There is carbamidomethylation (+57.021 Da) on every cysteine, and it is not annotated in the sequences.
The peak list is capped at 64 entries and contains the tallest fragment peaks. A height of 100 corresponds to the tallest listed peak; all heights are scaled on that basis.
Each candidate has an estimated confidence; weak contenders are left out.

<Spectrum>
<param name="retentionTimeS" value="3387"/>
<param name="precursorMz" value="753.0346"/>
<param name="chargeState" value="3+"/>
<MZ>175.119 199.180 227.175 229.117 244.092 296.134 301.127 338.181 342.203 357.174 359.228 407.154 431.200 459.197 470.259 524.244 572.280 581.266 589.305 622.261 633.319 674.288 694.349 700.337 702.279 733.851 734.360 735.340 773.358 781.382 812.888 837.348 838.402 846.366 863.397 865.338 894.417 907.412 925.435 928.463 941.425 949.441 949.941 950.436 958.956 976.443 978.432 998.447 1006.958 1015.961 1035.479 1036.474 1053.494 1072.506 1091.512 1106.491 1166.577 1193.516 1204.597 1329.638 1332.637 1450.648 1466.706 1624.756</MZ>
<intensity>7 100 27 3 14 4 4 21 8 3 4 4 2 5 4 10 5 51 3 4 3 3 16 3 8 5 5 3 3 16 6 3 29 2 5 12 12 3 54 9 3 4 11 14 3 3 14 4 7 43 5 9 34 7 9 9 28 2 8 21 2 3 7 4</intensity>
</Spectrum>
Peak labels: {"y1 +R": 175.12, "y2 +Y": 338.18, "y4 +GE": 524.24, "y5 +G": 581.27, "y6 +L": 694.35, "y7 +S": 781.38, "y8 +G": 838.40, "y9 +S": 925.44, "y10 +Q": 1053.49, "y11 +L": 1166.58, "y12 +Y": 1329.64, "y13 +H": 1466.71, "y13^2": 733.85, "y15 +GT": 1624.76, "y15^2": 812.89, "y16^2 +Y": 894.42, "y18^2 +DQ": 1015.96, "y19^2 +I": 1072.51, "b2 +LI": 227.18, "b3 +D": 342.20, "b4 +Q": 470.26, "b5 +Y": 633.32, "b9": 1091.51, "b10 +L": 1204.60, "y10-18": 1035.48, "y10-17": 1036.47, "y17-18^2": 949.44, "y17-17^2": 949.94, "y18-18^2": 1006.96, "a2": 199.18, "ID internal": 229.12, "DQ internal": 244.09, "GTH internal": 296.13, "HY internal": 301.13, "IDQ internal": 357.17, "DQY internal": 407.15, "YGTH internal": 459.20, "y13^2 iso1": 734.36, "y17-17^2 iso1": 950.44}
Match: LIDQYGTHYLQSGSLGGEYR 0.99
Calculated mass: 2256.0811 Da | Precursor error: +0.4 ppm | Matched intensity: 84% | Backbone bonds with an ion: 17 of 19 | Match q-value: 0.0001 | Source protein: Complement component C7 (C7, P10643) | Position in protein: 295-314 | Observed mass: 2256.082 Da

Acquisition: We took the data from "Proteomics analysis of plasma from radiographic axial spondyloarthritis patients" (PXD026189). In terms of species, the sample is from Homo sapiens. Recorded for this sample: material: depleted plasma; treatment: adalimumab; clinical group: axial spondyloarthritis, responder. The protein sample was treated with trypsin for digestion. These spectra were measured on Q Exactive HF.